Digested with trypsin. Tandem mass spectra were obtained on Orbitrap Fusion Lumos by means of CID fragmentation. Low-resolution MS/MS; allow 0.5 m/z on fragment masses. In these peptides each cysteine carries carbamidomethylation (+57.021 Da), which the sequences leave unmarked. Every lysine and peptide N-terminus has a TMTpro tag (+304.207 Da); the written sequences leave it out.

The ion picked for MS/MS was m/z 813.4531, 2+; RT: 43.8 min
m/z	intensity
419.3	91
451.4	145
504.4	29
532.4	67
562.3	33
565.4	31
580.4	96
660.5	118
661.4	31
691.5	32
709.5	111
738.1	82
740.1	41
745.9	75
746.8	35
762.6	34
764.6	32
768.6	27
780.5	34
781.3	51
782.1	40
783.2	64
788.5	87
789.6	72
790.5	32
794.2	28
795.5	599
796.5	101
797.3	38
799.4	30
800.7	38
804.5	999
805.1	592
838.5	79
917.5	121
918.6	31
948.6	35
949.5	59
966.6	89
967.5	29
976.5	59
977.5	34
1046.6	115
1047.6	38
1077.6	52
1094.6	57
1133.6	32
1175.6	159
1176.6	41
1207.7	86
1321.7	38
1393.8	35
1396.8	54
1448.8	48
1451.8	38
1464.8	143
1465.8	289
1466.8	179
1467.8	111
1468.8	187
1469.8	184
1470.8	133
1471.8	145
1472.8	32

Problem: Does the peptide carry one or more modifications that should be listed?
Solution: No, none.

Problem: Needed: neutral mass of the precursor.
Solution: First m/z − 1.00728, then × 2: 1624.892 Da.

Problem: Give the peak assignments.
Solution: 804.5 precursor-H2O++; 1175.6 b7; 451.4 y1; 917.5 b5; 660.5 b3; 1046.6 b6; 709.5 y3; 580.4 y2; 419.3 b1; 966.6 y5; 788.5 b4; 1207.7 y7; 838.5 y4; 532.4 b2; 949.5 y5-NH3; 1094.6 y6; 1077.6 y6-NH3; 1176.6 b7 isotope; 1047.6 b6 isotope; 948.6 y5-H2O; 562.3 y2-H2O; 691.5 y3-H2O; 918.6 b5 isotope; 661.4 b3 isotope; 967.5 y5 isotope; 504.4 a2

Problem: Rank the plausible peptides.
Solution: NLQQEEEK [near certain]